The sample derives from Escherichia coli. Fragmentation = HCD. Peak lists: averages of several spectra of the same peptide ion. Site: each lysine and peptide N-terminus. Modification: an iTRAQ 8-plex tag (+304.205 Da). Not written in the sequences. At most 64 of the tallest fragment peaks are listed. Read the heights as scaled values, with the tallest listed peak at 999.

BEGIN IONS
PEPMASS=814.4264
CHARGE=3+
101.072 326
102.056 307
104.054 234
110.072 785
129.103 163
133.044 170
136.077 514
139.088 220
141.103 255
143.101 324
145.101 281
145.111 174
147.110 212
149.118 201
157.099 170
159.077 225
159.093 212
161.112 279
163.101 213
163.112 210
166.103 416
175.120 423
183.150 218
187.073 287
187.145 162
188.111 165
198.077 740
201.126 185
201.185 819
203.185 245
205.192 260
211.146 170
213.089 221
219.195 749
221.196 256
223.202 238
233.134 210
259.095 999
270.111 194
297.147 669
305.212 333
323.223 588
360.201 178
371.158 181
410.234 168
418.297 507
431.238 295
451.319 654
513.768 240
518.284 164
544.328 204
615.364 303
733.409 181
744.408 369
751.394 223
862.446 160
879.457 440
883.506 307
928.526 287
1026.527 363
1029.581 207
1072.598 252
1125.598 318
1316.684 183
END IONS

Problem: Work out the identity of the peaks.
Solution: 101.072 = imm(Q), 102.056 = imm(E), 104.054 = imm(M), 175.120 = y(1), 305.212 = intact tag, 360.201 = y(3), 418.297 = b(1), 431.238 = y(4), 544.328 = y(5), 615.364 = y(6), 744.408 = y(7), 751.394 = b(4), 862.446 = b(5)-NH3, 879.457 = b(5), 928.526 = y(9), 1026.527 = b(6), 1029.581 = y(10), 1125.598 = b(7), 1316.684 = y(13)

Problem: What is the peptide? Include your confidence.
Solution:
1. LM[Oxidation]GEQFVTGETIAEALANAR (secure)